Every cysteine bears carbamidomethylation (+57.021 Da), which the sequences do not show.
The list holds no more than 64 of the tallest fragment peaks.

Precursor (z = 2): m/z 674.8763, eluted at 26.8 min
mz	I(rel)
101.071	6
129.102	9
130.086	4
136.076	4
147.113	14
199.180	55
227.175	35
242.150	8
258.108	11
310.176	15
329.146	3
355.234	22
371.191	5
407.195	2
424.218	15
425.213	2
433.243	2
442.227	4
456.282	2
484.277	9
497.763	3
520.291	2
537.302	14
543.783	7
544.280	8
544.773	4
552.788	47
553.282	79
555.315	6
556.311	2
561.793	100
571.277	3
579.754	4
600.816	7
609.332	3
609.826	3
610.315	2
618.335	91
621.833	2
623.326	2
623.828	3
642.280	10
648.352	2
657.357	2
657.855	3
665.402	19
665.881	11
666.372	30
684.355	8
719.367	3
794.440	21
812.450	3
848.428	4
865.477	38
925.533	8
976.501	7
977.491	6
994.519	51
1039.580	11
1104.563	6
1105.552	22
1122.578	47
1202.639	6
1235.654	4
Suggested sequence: ILQEAEKLNYK (very high)
Mods: none
Chemical formula: C61H101N15O19
Monoisotopic mass: 1347.7398 Da
Intensity explained: 88%
Backbone bonds with an ion: 10 of 10
Residues whose order the peaks leave open: none
Interpreted peaks: 561.793 [y9²⁺], 618.335 [y10²⁺], 553.282 [y9-NH3²⁺], 199.180 [a2], 994.519 [y8], 1122.578 [y9], 552.788 [y9-H2O²⁺], 865.477 [y7], 227.175 [b2], 1105.552 [y9-NH3], 355.234 [b3], 794.440 [y6], 665.402 [y5], 310.176 [y2], 424.218 [y3], 147.113 [y1], 537.302 [y4], 1039.580 [b9], 258.108 [internal-QE], 484.277 [b4], 129.102 [y1-H2O], 242.150 [internal-LQ], 925.533 [b8], 684.355 [b6], 976.501 [y8-H2O], 977.491 [y8-NH3], 1202.639 [b10], 101.071 [Q immonium], 555.315 [b5], 1104.563 [y9-H2O], 371.191 [internal-LQE], 136.076 [Y immonium], 130.086 [y1-NH3], 1235.654 [y10], 442.227 [internal-LQEA], 329.146 [internal-QEA], 497.763 [y8²⁺], 812.450 [b7], 609.826 [y10-NH3²⁺], 609.332 [y10-H2O²⁺], 407.195 [y3-NH3], 520.291 [b9²⁺], 433.243 [y7²⁺], 456.282 [a4]

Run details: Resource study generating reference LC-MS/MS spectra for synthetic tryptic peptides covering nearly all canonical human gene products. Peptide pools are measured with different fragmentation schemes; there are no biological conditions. Experimental condition: run type: standard. Fragmentation type: HCD. The peptides are synthetic standards.